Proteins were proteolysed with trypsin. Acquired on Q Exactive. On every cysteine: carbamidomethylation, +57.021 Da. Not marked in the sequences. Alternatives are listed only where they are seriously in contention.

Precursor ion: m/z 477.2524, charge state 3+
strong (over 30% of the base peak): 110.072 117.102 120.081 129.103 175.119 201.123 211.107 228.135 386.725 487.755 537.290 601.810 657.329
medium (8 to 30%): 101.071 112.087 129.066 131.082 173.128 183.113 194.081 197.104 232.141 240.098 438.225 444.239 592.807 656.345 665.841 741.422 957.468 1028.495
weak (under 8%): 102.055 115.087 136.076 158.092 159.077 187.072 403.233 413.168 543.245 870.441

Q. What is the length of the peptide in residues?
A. Residues: 12.

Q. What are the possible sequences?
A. VQEVSDVNRVER
ID confidence: secure

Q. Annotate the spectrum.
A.
ion	m/z
y1	175.119
y3	403.233
y6^2	386.725
y7^2	444.239
y8^2	487.755
y9^2	537.290
y10^2	601.810
y11^2	665.841
b2	228.135
y1-17	158.092
y5-17	656.345
y7-17	870.441
y10-18^2	592.807
y11-17^2	657.329
b2-17	211.107
immonium Q	101.071
immonium E	102.055
immonium R-17	112.087

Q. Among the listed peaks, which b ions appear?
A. b2.